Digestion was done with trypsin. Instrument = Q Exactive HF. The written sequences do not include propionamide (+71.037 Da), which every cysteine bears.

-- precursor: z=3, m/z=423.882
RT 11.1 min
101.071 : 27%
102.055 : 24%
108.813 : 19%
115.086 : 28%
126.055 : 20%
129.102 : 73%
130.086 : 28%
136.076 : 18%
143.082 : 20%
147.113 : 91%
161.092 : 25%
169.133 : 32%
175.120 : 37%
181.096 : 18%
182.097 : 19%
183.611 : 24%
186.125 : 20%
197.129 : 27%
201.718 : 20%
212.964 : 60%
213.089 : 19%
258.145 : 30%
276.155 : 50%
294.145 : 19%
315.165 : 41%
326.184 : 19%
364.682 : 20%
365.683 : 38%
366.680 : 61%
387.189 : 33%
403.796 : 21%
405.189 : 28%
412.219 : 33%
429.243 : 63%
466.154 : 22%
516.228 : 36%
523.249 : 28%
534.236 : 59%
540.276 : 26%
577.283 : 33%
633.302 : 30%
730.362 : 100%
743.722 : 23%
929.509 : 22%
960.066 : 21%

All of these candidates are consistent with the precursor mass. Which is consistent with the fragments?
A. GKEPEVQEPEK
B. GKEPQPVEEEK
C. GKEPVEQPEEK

The answer is B. b and y ions with a match: 5 for A, 10 for B and 5 for C.

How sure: near certain
Ions assigned: imm. Q at 101.071, imm. E at 102.055, y1-18 at 129.102, y1-17 at 130.086, y1 at 147.113, int(PV-28) at 169.133, b2 at 186.125, int(PV) at 197.129, y2-18 at 258.145, y2 at 276.155, b3 at 315.165, y6^2 at 365.683, y3-18 at 387.189, b4 at 412.219, y4-18 at 516.228, b5-17 at 523.249, y4 at 534.236, b5 at 540.276, y5 at 633.302, y6 at 730.362